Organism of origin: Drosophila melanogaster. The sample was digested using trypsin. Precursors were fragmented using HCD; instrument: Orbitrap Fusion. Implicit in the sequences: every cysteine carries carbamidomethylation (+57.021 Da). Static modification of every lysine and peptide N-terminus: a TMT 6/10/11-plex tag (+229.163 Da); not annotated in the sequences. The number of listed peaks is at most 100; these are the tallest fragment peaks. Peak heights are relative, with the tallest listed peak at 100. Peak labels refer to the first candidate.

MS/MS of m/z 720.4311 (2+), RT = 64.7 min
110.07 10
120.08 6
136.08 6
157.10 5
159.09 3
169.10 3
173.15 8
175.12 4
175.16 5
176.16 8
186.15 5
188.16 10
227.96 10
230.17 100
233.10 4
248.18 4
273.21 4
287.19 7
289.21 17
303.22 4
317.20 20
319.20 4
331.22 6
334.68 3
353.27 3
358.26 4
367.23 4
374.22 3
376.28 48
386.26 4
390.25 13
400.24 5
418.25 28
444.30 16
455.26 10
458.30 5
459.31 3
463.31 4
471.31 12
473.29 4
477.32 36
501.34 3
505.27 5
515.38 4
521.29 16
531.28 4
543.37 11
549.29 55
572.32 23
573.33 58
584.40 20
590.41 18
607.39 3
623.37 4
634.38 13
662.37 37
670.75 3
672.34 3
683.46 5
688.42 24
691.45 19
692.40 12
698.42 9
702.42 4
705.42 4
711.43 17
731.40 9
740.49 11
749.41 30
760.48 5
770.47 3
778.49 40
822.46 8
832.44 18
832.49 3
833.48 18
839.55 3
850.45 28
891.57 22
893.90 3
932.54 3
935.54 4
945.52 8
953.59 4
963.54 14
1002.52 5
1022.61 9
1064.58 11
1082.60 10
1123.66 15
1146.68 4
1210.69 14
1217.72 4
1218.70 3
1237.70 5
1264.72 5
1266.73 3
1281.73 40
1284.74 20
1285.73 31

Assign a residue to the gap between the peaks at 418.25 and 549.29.
A residue mass of 131.04, that of methionine (M), matches the observed gap of 131.04.

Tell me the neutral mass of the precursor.
1438.848 Da, i.e. (m/z − 1.00728) × 2.

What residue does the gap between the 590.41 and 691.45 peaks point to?
gap=101.04; residue=threonine (T); residue mass=101.05

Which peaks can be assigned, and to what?
- 230.17: intact tag
- 549.29: b3+
- 376.28: y1+
- 778.49: y5+
- 662.37: b4+
- 477.32: y2+
- 749.41: b5+
- 850.45: b6+
- 418.25: b2+
- 891.57: y6+
- 317.20: b1+
- 691.45: y4+
- 590.41: y3+
- 832.44: b6-H2O+
- 711.43: parent-H2O++
- 289.21: a1+
- 521.29: a3+
- 1123.66: y8+
- 963.54: b7+
- 634.38: a4+
- 390.25: a2+
- 1064.58: b8+
- 731.40: b5-H2O+
- 1022.61: y7+
- 945.52: b7-H2O+
- 822.46: a6+
- 400.24: b2-H2O+
- 760.48: y5-H2O+
- 935.54: a7+
- 233.10: internal TM
- 531.28: b3-H2O+
- 358.26: y1-H2O+
- 459.31: y2-H2O+

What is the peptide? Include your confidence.
STMLSTLTK
Estimated probability: 99%